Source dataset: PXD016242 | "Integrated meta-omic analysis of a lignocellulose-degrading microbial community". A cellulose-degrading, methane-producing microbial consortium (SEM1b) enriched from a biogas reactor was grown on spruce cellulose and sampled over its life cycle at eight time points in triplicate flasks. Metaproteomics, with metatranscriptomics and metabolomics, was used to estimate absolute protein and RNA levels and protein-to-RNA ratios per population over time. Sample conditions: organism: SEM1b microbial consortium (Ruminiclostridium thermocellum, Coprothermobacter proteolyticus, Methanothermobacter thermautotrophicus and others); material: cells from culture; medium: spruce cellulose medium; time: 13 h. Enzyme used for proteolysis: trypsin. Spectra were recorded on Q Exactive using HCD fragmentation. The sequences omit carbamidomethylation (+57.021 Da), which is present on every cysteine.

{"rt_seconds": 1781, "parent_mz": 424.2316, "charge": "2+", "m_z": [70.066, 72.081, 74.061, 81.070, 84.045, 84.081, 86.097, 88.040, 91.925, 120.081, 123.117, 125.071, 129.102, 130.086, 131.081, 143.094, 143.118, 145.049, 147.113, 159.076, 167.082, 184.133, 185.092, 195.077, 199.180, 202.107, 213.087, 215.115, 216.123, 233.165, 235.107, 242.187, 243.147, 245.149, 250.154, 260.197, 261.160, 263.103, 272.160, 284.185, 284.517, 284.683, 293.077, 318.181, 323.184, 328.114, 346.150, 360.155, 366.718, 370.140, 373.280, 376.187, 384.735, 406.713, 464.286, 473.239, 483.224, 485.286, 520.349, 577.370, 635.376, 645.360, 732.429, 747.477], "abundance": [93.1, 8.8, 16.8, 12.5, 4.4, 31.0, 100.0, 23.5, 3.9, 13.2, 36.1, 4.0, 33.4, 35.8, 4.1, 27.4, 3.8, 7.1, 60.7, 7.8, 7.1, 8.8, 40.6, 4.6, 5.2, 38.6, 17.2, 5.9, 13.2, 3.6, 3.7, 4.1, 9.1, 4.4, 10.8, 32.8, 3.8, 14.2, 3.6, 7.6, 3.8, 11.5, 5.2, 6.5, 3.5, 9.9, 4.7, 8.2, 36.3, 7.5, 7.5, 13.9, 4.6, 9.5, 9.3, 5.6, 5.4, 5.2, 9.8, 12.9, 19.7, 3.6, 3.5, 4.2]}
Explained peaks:
70.066	imm. P
84.081	imm. K-17
86.097	imm. L/I
88.040	a1
120.081	imm. F
129.102	y1-18
130.086	y1-17
147.113	y1
185.092	a2
195.077	b2-18
213.087	b2
233.165	int(FL-28)
235.107	int(DF-28)
242.187	y2-18
260.197	y2
261.160	int(FL)
263.103	int(DF)
328.114	b3
360.155	int(PDF)
366.718	y6^2+
373.280	y3
376.187	int(DFL)
473.239	int(PDFL)
520.349	y4
635.376	y5
732.429	y6
Top hit: DPDFLLK
Reliability: 99%
Elemental formula: C40H62N8O12 | Theoretical neutral mass: 846.4487 Da | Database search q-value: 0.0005 | Stretches of unproven order: none
Likely co-fragmented peptide: TGIIGFIK (2+, m/z 424.77): b2 159.076, b3 272.160, y4 464.286, y5 577.370, y7 747.477